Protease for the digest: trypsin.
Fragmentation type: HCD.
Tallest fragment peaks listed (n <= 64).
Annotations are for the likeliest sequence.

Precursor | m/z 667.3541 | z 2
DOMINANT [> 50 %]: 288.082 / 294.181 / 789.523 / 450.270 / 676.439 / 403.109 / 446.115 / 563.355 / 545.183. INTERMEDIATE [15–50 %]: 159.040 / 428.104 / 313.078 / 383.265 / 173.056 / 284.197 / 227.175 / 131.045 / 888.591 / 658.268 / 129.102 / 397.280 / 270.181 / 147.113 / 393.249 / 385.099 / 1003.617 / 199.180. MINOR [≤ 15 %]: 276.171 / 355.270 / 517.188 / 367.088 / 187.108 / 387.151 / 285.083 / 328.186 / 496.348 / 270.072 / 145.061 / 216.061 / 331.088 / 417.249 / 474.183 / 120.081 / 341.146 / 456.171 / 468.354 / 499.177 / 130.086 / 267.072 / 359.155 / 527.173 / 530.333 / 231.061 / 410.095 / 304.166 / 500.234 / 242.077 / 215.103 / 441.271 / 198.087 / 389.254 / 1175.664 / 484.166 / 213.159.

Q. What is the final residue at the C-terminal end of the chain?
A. K = lysine.

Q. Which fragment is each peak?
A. 147.113 y1; 294.181 y2; 393.249 y3; 450.270 y4; 563.355 y5; 676.439 y6; 789.523 y7; 888.591 y8; 1003.617 y9; 1175.664 y11; 159.040 b1; 216.061 b2; 331.088 b3; 446.115 b4; 545.183 b5; 658.268 b6; 129.102 y1-18; 130.086 y1-17; 276.171 y2-18; 313.078 b3-18; 428.104 b4-18; 527.173 b5-18; 131.045 a1; 517.188 a5; 145.061 int GD-28; 173.056 int GD; 187.108 int DV-28; 199.180 int II-28; 213.159 int VI; 215.103 int DV; 227.175 int II; 231.061 int DD; 270.181 int IGV; 284.197 int IIG; 288.082 int GDD; 304.166 int GVF; 328.186 int DVI; 383.265 int IIGV; 387.151 int GDDV; 397.280 int IIIG; 417.249 int IGVF; 441.271 int DVII; 120.081 imm(F)

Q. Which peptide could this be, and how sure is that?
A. (carb)-DGDDVIIIGVFK - 99%

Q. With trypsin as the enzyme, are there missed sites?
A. No site was missed.

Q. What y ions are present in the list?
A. y1, y2, y3, y4, y5, y6, y7, y8, y9 and y11.

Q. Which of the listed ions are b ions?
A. b1, b2, b3, b4, b5 and b6.